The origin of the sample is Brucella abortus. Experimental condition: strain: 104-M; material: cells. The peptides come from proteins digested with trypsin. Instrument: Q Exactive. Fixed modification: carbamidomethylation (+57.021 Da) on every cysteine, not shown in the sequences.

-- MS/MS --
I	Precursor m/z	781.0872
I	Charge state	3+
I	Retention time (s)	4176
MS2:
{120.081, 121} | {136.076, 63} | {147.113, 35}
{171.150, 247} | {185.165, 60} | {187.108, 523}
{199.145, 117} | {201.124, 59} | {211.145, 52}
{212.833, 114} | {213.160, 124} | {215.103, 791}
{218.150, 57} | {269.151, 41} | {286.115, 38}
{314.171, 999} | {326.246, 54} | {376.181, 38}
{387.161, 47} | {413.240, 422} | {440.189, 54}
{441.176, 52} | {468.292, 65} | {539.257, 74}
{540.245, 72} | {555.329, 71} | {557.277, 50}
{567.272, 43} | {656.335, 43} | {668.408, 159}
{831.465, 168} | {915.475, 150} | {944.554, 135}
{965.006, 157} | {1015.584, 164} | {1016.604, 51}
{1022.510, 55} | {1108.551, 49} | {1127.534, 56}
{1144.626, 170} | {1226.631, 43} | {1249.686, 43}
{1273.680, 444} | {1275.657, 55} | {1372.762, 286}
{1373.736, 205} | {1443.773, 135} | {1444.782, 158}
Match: DVVVVGGGNTAVEEALYLSHIAK
Confidence: 99%
Chemical formula: C104H169N27O34; Monoisotopic mass: 2340.2325 Da; Precursor error: +3.1 ppm; Cleavages seen: 16 of 22; Organism: Brucella abortus; Precursor neutral mass: 2340.240 Da; Order not fixed by the main ion series: D1-V2, G6-T10, H20-I21
Interpreted peaks:
imm(Y) 136.076
y1+ 147.113
internal VV-CO 171.150
a2+ 187.108
internal VV 199.145
y2-NH3+ 201.124
b2+ 215.103
y2+ 218.150
internal GGGN 286.115
b3+ 314.171
b4+ 413.240
y4+ 468.292
y5+ 555.329
y6+ 668.408
y7+ 831.465
y18++ 915.475
y8+ 944.554
y19++ 965.006
y9+ 1015.584
y10+ 1144.626
y11+ 1273.680
y12+ 1372.762
y13+ 1443.773
y13+ M+1 1444.782